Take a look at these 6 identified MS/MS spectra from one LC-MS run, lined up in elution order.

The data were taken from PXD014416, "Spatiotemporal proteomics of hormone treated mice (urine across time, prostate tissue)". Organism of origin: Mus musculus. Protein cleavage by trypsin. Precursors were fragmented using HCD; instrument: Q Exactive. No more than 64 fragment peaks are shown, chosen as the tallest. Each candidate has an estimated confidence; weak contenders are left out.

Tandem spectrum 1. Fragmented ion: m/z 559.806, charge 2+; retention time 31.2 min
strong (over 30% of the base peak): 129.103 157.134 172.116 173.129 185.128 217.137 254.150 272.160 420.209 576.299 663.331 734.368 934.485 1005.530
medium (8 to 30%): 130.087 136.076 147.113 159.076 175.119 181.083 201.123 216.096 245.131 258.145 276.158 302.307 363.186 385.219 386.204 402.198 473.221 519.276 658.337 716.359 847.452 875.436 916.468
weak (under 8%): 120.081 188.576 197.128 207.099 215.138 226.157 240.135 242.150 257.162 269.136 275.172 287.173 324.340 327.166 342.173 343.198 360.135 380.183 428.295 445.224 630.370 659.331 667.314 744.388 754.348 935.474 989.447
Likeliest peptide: IASLASGVGSEK
Confidence in the match: near certain
Explained intensity: 71%
Protein match: Potassium-transporting ATPase alpha chain 2 (Atp12a, Q9Z1W8)
Assigned peaks:
129.103 → y(1)-H2O
130.087 → y(1)-NH3
147.113 → y(1)
157.134 → a(2)
159.076 → int(AS)
173.129 → int(SL-CO)
185.128 → b(2)
201.123 → int(SL)
216.096 → int(ASG)
254.150 → b(3)-H2O
258.145 → y(2)-H2O
272.160 → b(3)
276.158 → y(2)
343.198 → int(ASLA)
363.186 → y(3)
402.198 → y(4)-H2O
420.209 → y(4)
519.276 → y(5)
576.299 → y(6)
663.331 → y(7)
716.359 → y(8)-H2O
734.368 → y(8)
847.452 → y(9)
916.468 → y(10)-H2O
934.485 → y(10)
1005.530 → y(11)

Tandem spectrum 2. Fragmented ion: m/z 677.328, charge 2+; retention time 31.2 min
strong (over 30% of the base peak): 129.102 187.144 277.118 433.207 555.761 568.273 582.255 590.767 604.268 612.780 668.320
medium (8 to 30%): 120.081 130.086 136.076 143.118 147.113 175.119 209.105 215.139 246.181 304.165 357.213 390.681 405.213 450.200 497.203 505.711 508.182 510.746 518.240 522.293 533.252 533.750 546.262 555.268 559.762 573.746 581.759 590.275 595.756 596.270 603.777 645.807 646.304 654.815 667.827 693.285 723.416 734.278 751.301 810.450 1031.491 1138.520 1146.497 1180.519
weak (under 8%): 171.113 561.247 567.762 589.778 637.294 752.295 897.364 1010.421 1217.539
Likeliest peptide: KNHEQLEGNER
Confidence in the match: very likely
Explained intensity: 15%
Protein match: Glutamate receptor 3 (Gria3, Q9Z2W9)
Assigned peaks:
175.119 → y(1)
304.165 → y(2)
581.759 → b(10)-NH3++
590.275 → b(10)++
604.268 → y(5)
668.320 → precursor-H2O++

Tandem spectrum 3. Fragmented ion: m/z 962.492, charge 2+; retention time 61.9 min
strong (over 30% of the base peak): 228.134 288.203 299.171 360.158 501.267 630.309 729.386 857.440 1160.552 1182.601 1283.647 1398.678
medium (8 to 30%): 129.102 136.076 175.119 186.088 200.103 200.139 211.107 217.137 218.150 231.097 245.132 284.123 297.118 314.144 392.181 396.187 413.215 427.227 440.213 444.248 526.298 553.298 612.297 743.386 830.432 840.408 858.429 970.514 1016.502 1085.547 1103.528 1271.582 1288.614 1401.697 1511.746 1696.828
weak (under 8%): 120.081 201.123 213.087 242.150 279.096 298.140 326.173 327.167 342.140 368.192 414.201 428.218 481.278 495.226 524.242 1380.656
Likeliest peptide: VQANLDTPDINIEGPEAK
Confidence in the match: very likely
Explained intensity: 64%
Protein match: AHNAK nucleoprotein (Ahnak, E9Q616)
Assigned peaks:
129.102 → y(1)-H2O
186.088 → int(AN)
200.103 → int(QA)
200.139 → a(2)
201.123 → y(2)-NH3
211.107 → b(2)-NH3
213.087 → int(PD)
218.150 → y(2)
228.134 → b(2)
284.123 → int(EGP)
298.140 → int(PEA)
299.171 → b(3)
314.144 → int(QAN)
326.173 → int(PDI)
396.187 → b(4)-NH3
413.215 → b(4)
414.201 → int(ANLD)
427.227 → int(QANL)
440.213 → int(PDIN)
444.248 → y(4)
501.267 → y(5)
526.298 → b(5)
553.298 → int(PDINI)
612.297 → y(6)-H2O
630.309 → y(6)
743.386 → y(7)
840.408 → y(8)-NH3
857.440 → y(8)
970.514 → y(9)
1085.547 → y(10)
1182.601 → y(11)
1283.647 → y(12)
1380.656 → y(13)-H2O
1398.678 → y(13)
1511.746 → y(14)
1696.828 → y(16)
Probable second peptide in the scan: MLDYLQGSGETPQTDIR/2 at m/z 962.46, with y(1) 175.119, b(2) 245.132, y(2) 288.203, b(3) 360.158, y(6) 729.386, y(7) 830.432, y(9) 1016.502, y(10) 1103.528, y(11) 1160.552, y(12) 1288.614, y(13) 1401.697

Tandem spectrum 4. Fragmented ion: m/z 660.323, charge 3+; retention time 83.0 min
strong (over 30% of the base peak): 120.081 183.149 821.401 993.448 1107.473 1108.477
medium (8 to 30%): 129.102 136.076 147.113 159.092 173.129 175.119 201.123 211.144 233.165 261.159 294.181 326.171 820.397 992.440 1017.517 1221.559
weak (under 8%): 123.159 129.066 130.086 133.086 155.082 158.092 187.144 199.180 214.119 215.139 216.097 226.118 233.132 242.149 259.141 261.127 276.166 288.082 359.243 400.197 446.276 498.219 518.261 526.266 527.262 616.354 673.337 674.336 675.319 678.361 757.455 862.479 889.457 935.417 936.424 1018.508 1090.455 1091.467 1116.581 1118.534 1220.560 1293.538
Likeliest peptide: FILIQASDVGEMHEDFK
Confidence in the match: very likely
Explained intensity: 14%
Protein match: Gasdermin-A (Gsdma, Q9EST1)
Assigned peaks:
120.081 → imm. F
129.102 → y(1)-H2O
130.086 → y(1)-NH3
147.113 → y(1)
233.165 → a(2)
261.159 → b(2)
294.181 → y(2)
1293.538 → y(11)

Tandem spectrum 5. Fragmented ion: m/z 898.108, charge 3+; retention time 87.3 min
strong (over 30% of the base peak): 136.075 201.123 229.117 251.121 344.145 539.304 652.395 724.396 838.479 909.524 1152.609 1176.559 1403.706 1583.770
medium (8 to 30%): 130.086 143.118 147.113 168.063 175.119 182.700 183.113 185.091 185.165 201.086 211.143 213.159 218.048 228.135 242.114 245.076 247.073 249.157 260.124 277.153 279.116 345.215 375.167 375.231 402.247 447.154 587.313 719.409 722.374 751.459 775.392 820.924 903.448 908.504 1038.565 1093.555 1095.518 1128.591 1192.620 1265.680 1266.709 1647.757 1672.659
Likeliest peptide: FSKVEDM(ox)AELTC(cam)LNEASVLHNLR
Confidence in the match: very likely
Explained intensity: 30%
Protein match: Myosin-11 (Myh11, O08638)
Assigned peaks:
175.119 → y(1)
344.145 → int(VED)
375.167 → int(LTC(cam))
402.247 → y(3)
539.304 → y(4)
652.395 → y(5)
751.459 → y(6)
838.479 → y(7)
909.524 → y(8)
1038.565 → y(9)
1152.609 → y(10)
1265.680 → y(11)
Probable second peptide in the scan: MFIGGLSWQTSPDSLR/2 at m/z 897.95, with b(2) 279.116, y(3) 375.231, y(5) 587.313, y(7) 775.392, y(8) 903.448, y(10) 1176.559

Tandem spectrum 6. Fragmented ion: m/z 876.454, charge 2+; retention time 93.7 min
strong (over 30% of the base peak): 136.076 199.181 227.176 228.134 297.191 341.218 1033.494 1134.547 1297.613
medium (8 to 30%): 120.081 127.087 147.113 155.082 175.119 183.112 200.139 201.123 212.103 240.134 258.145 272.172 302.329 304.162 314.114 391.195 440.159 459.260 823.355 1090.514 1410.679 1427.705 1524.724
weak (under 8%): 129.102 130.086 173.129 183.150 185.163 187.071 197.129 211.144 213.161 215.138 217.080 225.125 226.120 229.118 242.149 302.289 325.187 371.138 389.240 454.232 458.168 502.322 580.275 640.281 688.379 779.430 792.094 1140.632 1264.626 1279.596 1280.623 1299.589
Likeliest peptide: ILNLYTPLNEFEER as its M+1 isotope
Confidence in the match: very likely
Explained intensity: 62%
Assigned peaks:
120.081 → imm. F
136.076 → imm. Y
175.119 → y(1)
183.150 → int(PL-CO)
199.181 → a(2)
200.139 → int(LN-CO)
211.144 → int(PL)
227.176 → b(2)
228.134 → int(LN)
304.162 → y(2)
325.187 → int(PLN)
341.218 → b(3)
391.195 → int(NLY)
454.232 → int(PLNE)
580.275 → y(4)
823.355 → y(6)
1033.494 → y(8)
1134.547 → y(9)
1279.596 → y(10)-H2O
1297.613 → y(10)
1410.679 → y(11)
1524.724 → y(12)